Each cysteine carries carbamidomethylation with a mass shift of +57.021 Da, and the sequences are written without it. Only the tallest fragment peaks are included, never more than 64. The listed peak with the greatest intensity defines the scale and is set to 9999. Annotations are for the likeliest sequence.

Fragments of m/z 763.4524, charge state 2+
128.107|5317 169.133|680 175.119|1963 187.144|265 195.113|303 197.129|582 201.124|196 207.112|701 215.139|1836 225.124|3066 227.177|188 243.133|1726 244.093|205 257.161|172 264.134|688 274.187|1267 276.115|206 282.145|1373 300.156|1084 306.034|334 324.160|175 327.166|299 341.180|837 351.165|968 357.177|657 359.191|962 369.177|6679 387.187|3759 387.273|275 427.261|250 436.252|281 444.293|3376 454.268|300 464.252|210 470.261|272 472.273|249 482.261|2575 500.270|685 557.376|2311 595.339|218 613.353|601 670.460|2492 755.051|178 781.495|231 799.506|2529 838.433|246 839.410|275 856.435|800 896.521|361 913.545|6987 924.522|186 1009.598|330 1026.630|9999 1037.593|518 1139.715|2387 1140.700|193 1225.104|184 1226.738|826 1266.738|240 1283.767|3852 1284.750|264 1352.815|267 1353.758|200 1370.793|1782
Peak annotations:
128.107: a1
175.119: y1
201.124: internal SI
215.139: a2
225.124: b2-H2O
227.177: internal IL
243.133: b2
244.093: internal NE
257.161: y2-NH3
274.187: y2
282.145: b3-H2O
300.156: b3
357.177: internal LNE
359.191: a4
369.177: b4-H2O
387.187: b4
387.273: y3
427.261: y4-NH3
444.293: y4
470.261: internal ILNE
472.273: a5
482.261: b5-H2O
500.270: b5
557.376: y5
595.339: b6-H2O
613.353: b6
670.460: y6
781.495: y7-H2O
799.506: y7
838.433: b8-H2O
839.410: b8-NH3
856.435: b8
896.521: y8-NH3
913.545: y8
1009.598: y9-NH3
1026.630: y9
1139.715: y10
1226.738: y11
1266.738: y12-NH3
1283.767: y12
1370.793: y13
Best match: (+42.01)-ISGSILNELIGLVR, leaning, 80% / none of these, doubtful, 20%

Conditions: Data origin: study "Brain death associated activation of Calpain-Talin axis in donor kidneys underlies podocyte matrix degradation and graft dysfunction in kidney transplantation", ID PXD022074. The analysed material came from Homo sapiens. Recorded for this sample: run type: fraction series; material: kidney cortex biopsy, pooled; fraction: gel slice 06. Cleaved with trypsin. Instrument for these spectra: Q Exactive HF.